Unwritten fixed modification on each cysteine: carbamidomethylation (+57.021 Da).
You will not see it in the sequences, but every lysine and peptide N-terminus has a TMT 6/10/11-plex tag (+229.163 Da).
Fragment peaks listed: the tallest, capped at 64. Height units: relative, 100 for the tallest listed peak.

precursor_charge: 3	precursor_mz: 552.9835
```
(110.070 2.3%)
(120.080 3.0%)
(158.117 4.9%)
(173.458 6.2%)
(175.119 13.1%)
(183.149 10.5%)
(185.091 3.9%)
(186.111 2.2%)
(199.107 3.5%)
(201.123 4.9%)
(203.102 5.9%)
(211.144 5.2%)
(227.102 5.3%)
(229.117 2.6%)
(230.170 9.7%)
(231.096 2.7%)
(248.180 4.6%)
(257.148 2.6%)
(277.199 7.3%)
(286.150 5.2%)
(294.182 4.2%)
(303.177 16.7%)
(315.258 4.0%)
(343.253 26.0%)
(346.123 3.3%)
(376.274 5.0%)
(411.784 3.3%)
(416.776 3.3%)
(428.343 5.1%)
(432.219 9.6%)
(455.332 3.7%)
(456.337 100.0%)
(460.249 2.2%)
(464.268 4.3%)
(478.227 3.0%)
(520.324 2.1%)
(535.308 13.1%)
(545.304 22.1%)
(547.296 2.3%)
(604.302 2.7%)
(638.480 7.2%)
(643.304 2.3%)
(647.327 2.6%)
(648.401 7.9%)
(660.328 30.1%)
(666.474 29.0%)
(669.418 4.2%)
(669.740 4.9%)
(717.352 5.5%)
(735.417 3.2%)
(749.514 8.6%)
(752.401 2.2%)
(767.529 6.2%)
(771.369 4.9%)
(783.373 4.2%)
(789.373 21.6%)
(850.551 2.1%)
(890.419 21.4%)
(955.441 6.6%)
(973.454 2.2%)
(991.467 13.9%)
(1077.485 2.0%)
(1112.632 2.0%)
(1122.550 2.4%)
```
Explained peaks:
m/z 175.119: y1
m/z 303.177: y2
m/z 432.219: y3
m/z 545.304: y4
m/z 660.328: y5
m/z 789.373: y6
m/z 890.419: y7
m/z 991.467: y8
m/z 343.253: b1
m/z 456.337: b2
m/z 666.474: b4
m/z 1112.632: b8
m/z 286.150: y2-NH3
m/z 643.304: y5-NH3
m/z 771.369: y6-H2O
m/z 973.454: y8-H2O
m/z 749.514: b5-H2O
m/z 850.551: b6-H2O
m/z 315.258: a1
m/z 428.343: a2
m/z 638.480: a4
m/z 183.149: int. IP-CO
m/z 185.091: int. TT-H2O
m/z 201.123: int. DL-CO
m/z 203.102: int. TT
m/z 211.144: int. IP
m/z 229.117: int. DL
m/z 231.096: int. TE
m/z 346.123: int. TED
m/z 230.170: cleaved tag
Leading candidate: LIPLTTEDLEQR
Certainty: 0.99
Other possibilities: none
Mods: only the fixed ones | Chemical formula: C70[13C]4H126N17[15N]O24 | Monoisotopic mass: 1655.9297 Da | Error: -0.6 ppm | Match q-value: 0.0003 | Precursor neutral mass: 1655.929 Da

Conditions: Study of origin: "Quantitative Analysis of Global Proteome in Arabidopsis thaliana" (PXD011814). The sample was sourced from Arabidopsis thaliana. Sample conditions: material: seedling. Proteolysis: trypsin. Data were collected with HCD fragmentation on Q Exactive.